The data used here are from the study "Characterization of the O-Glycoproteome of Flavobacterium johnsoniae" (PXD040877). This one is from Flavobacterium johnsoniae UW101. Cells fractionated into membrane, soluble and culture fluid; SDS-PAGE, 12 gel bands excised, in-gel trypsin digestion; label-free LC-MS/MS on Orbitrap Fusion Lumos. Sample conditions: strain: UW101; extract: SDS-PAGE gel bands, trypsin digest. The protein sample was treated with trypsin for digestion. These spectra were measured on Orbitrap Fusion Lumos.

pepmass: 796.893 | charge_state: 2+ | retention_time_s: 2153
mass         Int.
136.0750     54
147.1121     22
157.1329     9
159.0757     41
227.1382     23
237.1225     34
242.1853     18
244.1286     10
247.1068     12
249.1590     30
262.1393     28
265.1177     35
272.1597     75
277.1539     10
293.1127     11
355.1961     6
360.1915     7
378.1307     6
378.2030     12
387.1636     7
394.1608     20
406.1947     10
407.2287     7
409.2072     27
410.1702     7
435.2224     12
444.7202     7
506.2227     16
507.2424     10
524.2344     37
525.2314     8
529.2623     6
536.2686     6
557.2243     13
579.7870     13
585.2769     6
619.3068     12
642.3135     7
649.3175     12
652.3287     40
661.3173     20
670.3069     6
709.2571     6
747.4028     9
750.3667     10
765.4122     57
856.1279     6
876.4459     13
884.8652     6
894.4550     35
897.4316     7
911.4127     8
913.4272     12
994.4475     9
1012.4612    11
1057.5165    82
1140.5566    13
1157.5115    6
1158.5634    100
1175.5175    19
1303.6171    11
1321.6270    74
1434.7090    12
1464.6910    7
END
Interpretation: SAIYTYELKDFDK, 99%
Mods: none
Chemical formula: C74H109N15O24
Intensity explained: 83%
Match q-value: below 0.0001
Species: Flavobacterium johnsoniae
Stretches of unproven order: S1-A2
Fragment matches:
Imm-Y: 136.0750
y1: 147.1121
b2: 159.0757
int YT-CO: 237.1225
int LK: 242.1853
y2-H2O: 244.1286
int YT-H2O: 247.1068
int IY-CO: 249.1590
y2: 262.1393
int YT: 265.1177
b3: 272.1597
int IY: 277.1539
int YE: 293.1127
int IYT-H2O: 360.1915
int DFD: 378.1307
int IYT: 378.2030
int TYE: 394.1608
int YEL: 406.1947
a4: 407.2287
y3: 409.2072
b4: 435.2224
y4-H2O: 506.2227
int TYEL: 507.2424
y4: 524.2344
y8^2: 529.2623
b5: 536.2686
int YTYE: 557.2243
y9^2: 579.7870
y5: 652.3287
y10^2: 661.3173
y6-H2O: 747.4028
y6: 765.4122
y7-H2O: 876.4459
y7: 894.4550
y8: 1057.5165
y9-H2O: 1140.5566
y9: 1158.5634
y10-H2O: 1303.6171
y10: 1321.6270
y11: 1434.7090